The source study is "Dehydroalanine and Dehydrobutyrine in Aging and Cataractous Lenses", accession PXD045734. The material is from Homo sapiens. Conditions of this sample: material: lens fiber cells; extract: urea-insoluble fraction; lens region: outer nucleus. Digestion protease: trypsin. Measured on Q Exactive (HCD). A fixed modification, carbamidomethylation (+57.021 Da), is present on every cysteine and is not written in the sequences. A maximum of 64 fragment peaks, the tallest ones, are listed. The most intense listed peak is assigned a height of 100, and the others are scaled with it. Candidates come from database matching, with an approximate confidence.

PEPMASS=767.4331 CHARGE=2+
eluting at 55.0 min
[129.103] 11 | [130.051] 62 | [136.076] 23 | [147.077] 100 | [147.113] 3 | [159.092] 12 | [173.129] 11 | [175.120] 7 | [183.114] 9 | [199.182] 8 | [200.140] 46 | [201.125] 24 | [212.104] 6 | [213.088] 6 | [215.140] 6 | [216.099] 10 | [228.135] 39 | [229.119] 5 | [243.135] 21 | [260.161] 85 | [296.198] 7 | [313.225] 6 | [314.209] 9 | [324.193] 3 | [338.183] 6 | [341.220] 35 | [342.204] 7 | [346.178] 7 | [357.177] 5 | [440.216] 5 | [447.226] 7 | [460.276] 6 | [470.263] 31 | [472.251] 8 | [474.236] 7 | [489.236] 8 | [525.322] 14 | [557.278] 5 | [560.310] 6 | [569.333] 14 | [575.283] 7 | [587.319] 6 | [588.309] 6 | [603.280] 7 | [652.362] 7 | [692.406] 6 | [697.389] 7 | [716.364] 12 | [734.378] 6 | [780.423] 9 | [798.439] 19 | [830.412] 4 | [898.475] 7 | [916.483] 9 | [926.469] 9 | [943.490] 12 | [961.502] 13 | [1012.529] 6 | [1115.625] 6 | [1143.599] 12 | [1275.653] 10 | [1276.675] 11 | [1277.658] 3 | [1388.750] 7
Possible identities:
* NLLEVQTYISILQ: 0.99
Mods: none | Error: +4.3 ppm | Explained intensity: 70% | Cleavages seen: 10 of 12 | From protein: Filensin (BFSP1, Q12934) | Protein positions: 179-191 | Species: Homo sapiens | Order not shown by the fragments: N1-L2, S10-I11
Labelled peaks: y1-NH3 (130.05), immonium Y (136.08), y1 (147.08), int(IS-CO) (173.13), int(IS-H2O) (183.11), a2 (200.14), int(IS) (201.13), b2 (228.14), int(EV) (229.12), y2-NH3 (243.14), y2 (260.16), int(ISI-H2O) (296.20), a3 (313.23), int(ISI) (314.21), b3-NH3 (324.19), b3 (341.22), int(LEV) (342.20), int(EVQ) (357.18), y4 (460.28), b4 (470.26), b5 (569.33), b6 (697.39), b7-H2O (780.42), b7 (798.44), b8-H2O (943.49), b8 (961.50), b10-H2O (1143.60)